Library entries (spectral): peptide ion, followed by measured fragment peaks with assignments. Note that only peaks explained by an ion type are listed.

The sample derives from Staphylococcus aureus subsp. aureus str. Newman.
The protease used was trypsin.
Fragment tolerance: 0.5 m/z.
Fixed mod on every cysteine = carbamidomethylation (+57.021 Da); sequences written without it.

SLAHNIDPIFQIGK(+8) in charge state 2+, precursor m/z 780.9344
325.28 6 y(3)
381.24 4 a(4)
392.21 7 b(4)-NH3
409.23 11 b(4)
436.31 7 y(4)-NH3
523.34 16 b(5)
600.38 14 y(5)
636.40 30 b(6)
645.40 63 y(11)^2+
680.89 32 y(12)^2+
703.93 8 b(13)^2+
751.44 82 b(7)
810.56 100 y(7)
811.57 67 y(7) 13C
925.59 52 y(8)
961.62 18 b(9)
1038.69 31 y(9)
1108.71 13 b(10)
1135.75 2 y(10)-NH3
1152.66 52 y(10)
1153.60 8 y(10) 13C
1236.72 14 b(11)
1237.78 3 b(11) 13C
1289.90 3 y(11)
1349.73 16 b(12)
1350.83 4 b(12) 13C
1378.90 2 a(13)
1406.75 8 b(13)
1407.88 2 b(13) 13C
Probability correct: 99%

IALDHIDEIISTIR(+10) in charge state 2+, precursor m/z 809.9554
399.30 3 y(3)
413.23 4 b(4)
468.31 2 y(4)-H2O
486.31 19 y(4)
522.36 7 a(5)
550.26 22 b(5)
551.22 4 b(5) 13C
599.42 18 y(5)
603.75 32 y(10)^2+
652.60 10 y(11)-H2O^2+ or b(12)-H2O^2+
661.42 23 y(11)^2+ or b(12)^2+
663.44 33 b(6)
708.97 14 y(12)-H2O^2+ or b(13)-H2O^2+
712.49 21 y(6)
717.96 40 y(12)^2+ or b(13)^2+
753.32 27 y(13)^2+
778.54 16 b(7)
800.88 22 parent-H2O^2+
841.50 20 y(7)
842.52 5 y(7) 13C
907.56 10 b(8)
956.56 100 y(8)
957.57 20 y(8) 13C
1020.64 14 b(9)
1069.66 49 y(9)
1070.68 9 y(9) 13C
1133.68 15 b(10)
1134.73 4 b(10) 13C
1202.71 2 b(11)-H2O
1206.75 20 y(10)
1207.72 8 y(10) 13C
1321.69 10 y(11) or b(12)
Probability correct: 99%

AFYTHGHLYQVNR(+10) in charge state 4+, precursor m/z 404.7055
120.05 3 immonium F
136.12 1 immonium Y
191.09 10 a(2)
219.07 4 b(2)
299.15 5 y(2)
398.41 10 y(3)
464.16 6 b(8)^2+
466.65 100 y(11)^3+
509.93 11 y(12)-H2O^3+ or y(12)-NH3^3+
515.74 47 y(12)^3+
526.27 8 y(4)
545.95 8 b(9)^2+
567.37 4 y(9)^2+
610.02 12 b(10)^2+
618.06 2 y(10)^2+
Probability correct: 99%

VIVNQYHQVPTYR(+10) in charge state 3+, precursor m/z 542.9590
213.11 3 b(2)
472.41 2 y(11)^3+
601.51 2 y(9)^2+
658.44 14 y(10)^2+
707.95 100 y(11)^2+
764.54 5 y(12)^2+
Probability correct: 99%